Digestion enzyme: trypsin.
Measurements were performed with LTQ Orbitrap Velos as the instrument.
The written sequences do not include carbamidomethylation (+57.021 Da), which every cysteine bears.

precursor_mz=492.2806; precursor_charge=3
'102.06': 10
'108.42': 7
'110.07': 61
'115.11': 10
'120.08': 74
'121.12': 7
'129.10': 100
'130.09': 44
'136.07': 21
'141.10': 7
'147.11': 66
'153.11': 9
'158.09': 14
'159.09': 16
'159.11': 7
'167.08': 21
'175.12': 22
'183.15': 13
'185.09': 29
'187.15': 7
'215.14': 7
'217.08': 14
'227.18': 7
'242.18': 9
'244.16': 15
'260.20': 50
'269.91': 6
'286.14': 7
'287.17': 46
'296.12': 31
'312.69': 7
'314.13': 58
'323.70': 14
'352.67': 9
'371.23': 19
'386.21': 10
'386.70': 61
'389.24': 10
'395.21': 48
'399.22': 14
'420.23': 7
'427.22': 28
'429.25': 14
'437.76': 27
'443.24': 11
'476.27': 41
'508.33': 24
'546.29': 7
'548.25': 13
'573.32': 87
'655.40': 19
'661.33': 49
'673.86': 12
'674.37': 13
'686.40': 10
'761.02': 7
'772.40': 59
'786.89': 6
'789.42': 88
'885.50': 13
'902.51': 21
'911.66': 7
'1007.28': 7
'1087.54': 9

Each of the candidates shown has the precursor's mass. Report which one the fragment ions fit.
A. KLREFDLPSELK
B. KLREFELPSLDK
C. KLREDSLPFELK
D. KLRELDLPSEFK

Answer: A
Matched ions (b and y): 12 for A, 3 for B, 5 for C and 3 for D.

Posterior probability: 99%
Ion assignments: imm. E 102.06 | imm. F 120.08 | y1-H2O 129.10 | y1-NH3 130.09 | y1 147.11 | int. PS-H2O 167.08 | int. PS 185.09 | int. SE 217.08 | b2 242.18 | y2 260.20 | y5(2+) 287.17 | int. PSE-H2O 296.12 | int. PSE 314.13 | y3-H2O 371.23 | b6-H2O(2+) 386.21 | b6-NH3(2+) 386.70 | y3 389.24 | b6(2+) 395.21 | int. LPSE 427.22 | b7-NH3(2+) 443.24 | y4 476.27 | int. REFD 548.25 | y5 573.32 | y11(2+) 673.86 | y11(2+) isotope 674.37 | y6 686.40 | b6-NH3 772.40 | b6 789.42 | b7 902.51